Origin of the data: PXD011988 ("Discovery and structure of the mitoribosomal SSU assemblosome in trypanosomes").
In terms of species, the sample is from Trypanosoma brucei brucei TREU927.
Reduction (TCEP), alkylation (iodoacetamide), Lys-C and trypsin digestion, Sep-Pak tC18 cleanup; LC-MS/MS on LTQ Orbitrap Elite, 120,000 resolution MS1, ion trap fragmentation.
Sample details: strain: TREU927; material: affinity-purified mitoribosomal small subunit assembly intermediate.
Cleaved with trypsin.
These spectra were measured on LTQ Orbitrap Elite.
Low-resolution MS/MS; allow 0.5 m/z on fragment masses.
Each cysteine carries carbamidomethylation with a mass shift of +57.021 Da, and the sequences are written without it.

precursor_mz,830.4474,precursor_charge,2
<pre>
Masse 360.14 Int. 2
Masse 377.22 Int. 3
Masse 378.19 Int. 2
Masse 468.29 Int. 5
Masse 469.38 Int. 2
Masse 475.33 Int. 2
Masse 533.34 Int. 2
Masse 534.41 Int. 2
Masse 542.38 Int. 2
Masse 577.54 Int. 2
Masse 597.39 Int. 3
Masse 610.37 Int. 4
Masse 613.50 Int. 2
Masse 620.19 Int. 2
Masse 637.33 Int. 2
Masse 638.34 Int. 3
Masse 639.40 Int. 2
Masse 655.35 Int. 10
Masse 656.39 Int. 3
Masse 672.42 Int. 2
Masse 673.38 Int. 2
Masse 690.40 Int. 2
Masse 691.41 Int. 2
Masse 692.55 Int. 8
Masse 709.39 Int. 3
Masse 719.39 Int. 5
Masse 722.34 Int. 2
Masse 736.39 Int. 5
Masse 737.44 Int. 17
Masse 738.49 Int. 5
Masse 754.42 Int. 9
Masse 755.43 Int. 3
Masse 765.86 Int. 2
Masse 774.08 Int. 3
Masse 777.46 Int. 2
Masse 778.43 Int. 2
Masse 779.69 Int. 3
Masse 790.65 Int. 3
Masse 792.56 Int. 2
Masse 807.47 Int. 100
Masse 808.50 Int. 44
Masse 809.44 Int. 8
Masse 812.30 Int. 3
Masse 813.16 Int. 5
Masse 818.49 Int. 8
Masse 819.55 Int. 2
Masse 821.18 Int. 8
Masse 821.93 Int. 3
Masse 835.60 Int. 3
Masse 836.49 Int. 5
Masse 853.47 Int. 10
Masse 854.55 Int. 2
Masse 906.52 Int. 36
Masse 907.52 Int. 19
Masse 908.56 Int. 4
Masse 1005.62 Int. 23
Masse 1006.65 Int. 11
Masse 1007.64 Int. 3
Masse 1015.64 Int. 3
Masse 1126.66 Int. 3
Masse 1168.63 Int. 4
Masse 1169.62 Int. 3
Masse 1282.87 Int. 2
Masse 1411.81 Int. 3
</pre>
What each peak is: 807.47 (y7), 808.50 (y7 iso1), 906.52 (y8), 1005.62 (y9), 907.52 (y8 iso1), 737.44 (b6-NH3), 1006.65 (y9 iso1), 853.47 (b7), 655.35 (b5), 754.42 (b6), 736.39 (b6-H2O), 468.29 (y4), 836.49 (b7-NH3), 738.49 (b6-NH3 iso1), 1168.63 (y10), 638.34 (b5-NH3), 597.39 (y5), 1169.62 (y10 iso1), 774.08 (y13(2+)), 656.39 (b5 iso1), 835.60 (b7-H2O), 755.43 (b6 iso1), 854.55 (b7 iso1), 637.33 (b5-H2O), 378.19 (b3), 469.38 (y4 iso1)
Best hit: LYTNYVVPLEGHVR
Confidence in the match: near certain
Error: +1.3 ppm
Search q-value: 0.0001
From protein: Uncharacterized protein (Tb05.1P6.140, Q57ZS6)
Organism: Trypanosoma brucei
Residues whose order the peaks leave open: Y2-T3, P8-L9, G11-R14